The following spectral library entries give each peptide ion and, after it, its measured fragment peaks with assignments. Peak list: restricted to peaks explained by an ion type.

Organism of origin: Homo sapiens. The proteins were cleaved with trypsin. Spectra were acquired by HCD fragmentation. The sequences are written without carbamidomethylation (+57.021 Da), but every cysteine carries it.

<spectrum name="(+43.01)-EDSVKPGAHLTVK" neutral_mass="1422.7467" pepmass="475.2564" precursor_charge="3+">
<mz>822.482 173.055 626.356 145.061 411.744 147.113 460.313 469.581 568.846 347.228 354.213 804.470 725.430 299.189 288.082 577.307 950.579 617.845 246.181 597.372 228.170 379.563 357.102 580.788 617.348 363.177 482.727</mz>
<y>100 43 31 27 25 18 15 13 12 12 12 11 10 9 9 8 8 8 7 7 7 7 7 6 6 5 5</y>
<annotation>"y8" "b1" "y12++" "a1" "y8++" "y1" "y4" "p-NH3+++" "y11++" "y3" "y7-H2O++" "y8-H2O" "y7" "y5++" "b2" "internal PGAHLT" "y9" "y12-NH3++" "y2" "y5" "y2-H2O" "y11+++" "b3-H2O" "b11-H2O++" "y12-H2O++" "internal PGAH" "b9++"</annotation>
</spectrum>
Confidence in the match: 99%